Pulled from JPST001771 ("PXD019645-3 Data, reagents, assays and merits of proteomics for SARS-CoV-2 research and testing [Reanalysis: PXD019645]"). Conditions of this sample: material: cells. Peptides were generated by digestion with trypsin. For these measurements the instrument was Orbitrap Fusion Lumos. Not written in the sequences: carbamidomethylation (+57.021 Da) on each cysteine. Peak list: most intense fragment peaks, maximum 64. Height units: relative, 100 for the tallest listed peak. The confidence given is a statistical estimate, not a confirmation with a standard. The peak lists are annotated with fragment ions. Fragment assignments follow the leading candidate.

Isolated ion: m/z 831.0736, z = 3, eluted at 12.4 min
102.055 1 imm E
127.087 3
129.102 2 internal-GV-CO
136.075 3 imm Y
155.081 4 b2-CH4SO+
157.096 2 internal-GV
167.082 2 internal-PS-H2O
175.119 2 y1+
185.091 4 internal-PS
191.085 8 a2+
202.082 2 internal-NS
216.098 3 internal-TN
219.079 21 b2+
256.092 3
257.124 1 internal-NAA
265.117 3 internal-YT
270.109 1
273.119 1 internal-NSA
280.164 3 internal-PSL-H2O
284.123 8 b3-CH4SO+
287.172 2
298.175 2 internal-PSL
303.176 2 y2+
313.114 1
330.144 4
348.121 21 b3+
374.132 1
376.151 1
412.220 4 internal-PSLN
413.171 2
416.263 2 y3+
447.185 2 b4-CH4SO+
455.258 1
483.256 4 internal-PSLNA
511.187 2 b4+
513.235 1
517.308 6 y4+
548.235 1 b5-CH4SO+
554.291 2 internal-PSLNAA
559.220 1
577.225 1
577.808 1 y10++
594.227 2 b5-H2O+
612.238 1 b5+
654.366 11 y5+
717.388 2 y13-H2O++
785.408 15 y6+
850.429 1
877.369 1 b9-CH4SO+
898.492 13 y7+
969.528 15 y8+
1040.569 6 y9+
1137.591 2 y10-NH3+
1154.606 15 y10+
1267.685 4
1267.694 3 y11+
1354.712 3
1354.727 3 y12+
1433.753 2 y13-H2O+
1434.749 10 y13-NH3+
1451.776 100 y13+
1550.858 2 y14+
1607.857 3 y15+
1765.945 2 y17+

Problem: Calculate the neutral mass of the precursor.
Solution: Mass (neutral) 2490.199 Da, computed as (m/z − 1.00728) × 3.

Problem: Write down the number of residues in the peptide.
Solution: Its length is 23 residues.

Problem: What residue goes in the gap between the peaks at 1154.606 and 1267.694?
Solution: A residue mass of 113.084, that of leucine or isoleucine (L/I), matches the observed gap of 113.088.

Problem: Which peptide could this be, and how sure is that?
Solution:
* M[Oxidation]AEYTNSAGVPSLNAALMHTLQR | 99%

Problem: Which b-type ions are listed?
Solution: b2, b3, b4 and b5.

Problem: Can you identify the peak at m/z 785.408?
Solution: m/z 785.408 is identified as y6+, representing the last 6 residues (MHTLQR), charge 1+.

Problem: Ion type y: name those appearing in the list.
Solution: y1, y2, y3, y4, y5, y6, y7, y8, y9, y10, y11, y12, y13, y14, y15 and y17.